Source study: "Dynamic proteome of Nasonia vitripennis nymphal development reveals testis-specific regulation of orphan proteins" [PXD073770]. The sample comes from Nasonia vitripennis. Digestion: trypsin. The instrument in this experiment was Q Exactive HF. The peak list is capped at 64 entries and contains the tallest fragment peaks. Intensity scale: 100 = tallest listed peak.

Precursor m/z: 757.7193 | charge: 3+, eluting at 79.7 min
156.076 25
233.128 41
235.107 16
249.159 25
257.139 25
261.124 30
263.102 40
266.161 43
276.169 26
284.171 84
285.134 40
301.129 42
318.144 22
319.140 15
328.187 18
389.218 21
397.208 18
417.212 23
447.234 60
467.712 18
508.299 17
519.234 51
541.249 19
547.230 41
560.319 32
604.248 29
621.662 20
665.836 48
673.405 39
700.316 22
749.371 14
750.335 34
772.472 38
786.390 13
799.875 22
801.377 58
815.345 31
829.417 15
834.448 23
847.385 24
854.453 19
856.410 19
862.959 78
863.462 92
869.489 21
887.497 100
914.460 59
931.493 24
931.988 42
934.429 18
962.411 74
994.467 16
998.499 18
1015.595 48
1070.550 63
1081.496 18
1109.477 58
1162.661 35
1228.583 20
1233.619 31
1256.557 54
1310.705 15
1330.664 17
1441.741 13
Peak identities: 284.171 -> y2; 447.234 -> y3; 560.319 -> y4; 673.405 -> y5; 772.472 -> y6; 887.497 -> y7; 1015.595 -> y8; 508.299 -> y8^2; 1162.661 -> y9; 834.448 -> y13^2; 862.959 -> y14^2; 931.493 -> y15^2; 263.102 -> b2; 547.230 -> b4; 604.248 -> b5; 815.345 -> b7; 962.411 -> b8; 1109.477 -> b9; 1256.557 -> b10; 750.335 -> b12^2; 799.875 -> b13^2; 856.410 -> b14^2; 266.161 -> y2-H2O; 869.489 -> y7-H2O; 854.453 -> y14-NH3^2; 235.107 -> a2; 519.234 -> a4; 257.139 -> internal FH-CO; 276.169 -> internal FK; 285.134 -> internal FH; 301.129 -> internal YH; 328.187 -> internal DVL; 863.462 -> y14^2+i; 931.988 -> y15^2+i
Interpretation: FDFHGPNFFFKDVLIYHK
P(correct): 0.99
Alternatives: none
Formula: C114H151N25O25
Calculated mass: 2270.1313 Da
Backbone bonds with an ion: 14 of 17
Protein match: Uncharacterized protein (100118565, A0A7M6UW47)
Taxon: Nasonia vitripennis
Observed mass: 2270.136 Da
Order taken from the database: F1-D2, P6-N7, H17-K18